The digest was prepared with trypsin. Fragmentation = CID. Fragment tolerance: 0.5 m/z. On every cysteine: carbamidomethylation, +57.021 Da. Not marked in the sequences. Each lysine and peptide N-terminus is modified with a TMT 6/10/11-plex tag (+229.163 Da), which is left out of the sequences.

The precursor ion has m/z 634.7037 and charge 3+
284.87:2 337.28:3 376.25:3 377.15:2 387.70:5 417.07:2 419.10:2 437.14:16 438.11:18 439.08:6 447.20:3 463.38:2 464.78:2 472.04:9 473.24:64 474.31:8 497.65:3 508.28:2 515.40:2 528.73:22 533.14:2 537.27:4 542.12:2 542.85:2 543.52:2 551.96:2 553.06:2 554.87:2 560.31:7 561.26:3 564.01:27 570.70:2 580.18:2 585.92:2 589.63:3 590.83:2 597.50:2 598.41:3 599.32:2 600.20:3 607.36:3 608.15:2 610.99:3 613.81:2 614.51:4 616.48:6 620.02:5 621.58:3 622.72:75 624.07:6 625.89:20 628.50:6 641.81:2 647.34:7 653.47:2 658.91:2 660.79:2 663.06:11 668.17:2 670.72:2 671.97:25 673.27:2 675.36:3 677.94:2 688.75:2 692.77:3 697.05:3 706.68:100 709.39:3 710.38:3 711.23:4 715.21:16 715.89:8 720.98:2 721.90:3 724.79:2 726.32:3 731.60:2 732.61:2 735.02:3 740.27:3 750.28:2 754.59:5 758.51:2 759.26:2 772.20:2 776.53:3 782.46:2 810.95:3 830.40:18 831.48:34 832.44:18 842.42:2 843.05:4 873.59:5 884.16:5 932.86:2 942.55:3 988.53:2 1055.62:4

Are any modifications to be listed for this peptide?
No, none.

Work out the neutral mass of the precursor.
M = (m/z − 1.00728) × 3 = 1901.089 Da.

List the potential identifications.
SVNEILGLAESSPK (secure)

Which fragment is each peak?
376.25: y1, 473.24: y2, 560.31: y3, 647.34: y4, 776.53: y5, 622.72: y10 2+, 1055.62: b8, 528.73: b8 2+, 564.01: b9 2+, 671.97: b11 2+, 715.21: b12 2+, 830.40: y6-NH3, 663.06: b11-H2O 2+, 706.68: b12-H2O 2+, 472.04: b7 2+ or y7-H2O 2+, 474.31: y2 M+1, 561.26: y3 M+1

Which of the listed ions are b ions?
b8, b9, b11 and b12.